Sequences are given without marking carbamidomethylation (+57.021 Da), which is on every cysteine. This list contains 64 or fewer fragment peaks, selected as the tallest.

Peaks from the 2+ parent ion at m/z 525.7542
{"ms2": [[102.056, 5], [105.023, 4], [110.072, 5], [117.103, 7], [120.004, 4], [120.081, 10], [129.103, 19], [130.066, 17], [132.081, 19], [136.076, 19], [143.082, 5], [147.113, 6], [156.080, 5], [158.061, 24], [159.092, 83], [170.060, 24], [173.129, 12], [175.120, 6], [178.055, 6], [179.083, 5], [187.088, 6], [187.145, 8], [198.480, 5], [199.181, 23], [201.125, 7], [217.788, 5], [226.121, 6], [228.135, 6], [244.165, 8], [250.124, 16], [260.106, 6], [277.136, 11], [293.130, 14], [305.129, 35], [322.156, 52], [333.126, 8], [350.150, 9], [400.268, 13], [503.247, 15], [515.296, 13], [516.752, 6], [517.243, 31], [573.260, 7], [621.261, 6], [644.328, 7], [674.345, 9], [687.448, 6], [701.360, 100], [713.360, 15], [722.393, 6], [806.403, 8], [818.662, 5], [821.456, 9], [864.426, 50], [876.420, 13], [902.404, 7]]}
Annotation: 102.056 -> Imm-E, 129.103 -> y1-H2O, 136.076 -> Imm-Y, 147.113 -> y1, 159.092 -> Imm-W, 244.165 -> y2, 322.156 -> a2, 350.150 -> b2, 400.268 -> y3, 515.296 -> y4, 516.752 -> parent-H2O 2+, 517.243 -> parent-NH3 2+, 701.360 -> y6, 864.426 -> y7
Leading candidate: WYGEDRPK
Confidence: 0.99
Cleavages seen: 6 of 7; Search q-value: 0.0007; Measured neutral mass: 1049.494 Da; Cleavage: one end was not made by the enzyme; Order not shown by the fragments: G3-E4

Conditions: Source species: Marchantia polymorpha. Protein digestion was performed with trypsin. Spectra were recorded on Q Exactive using HCD fragmentation.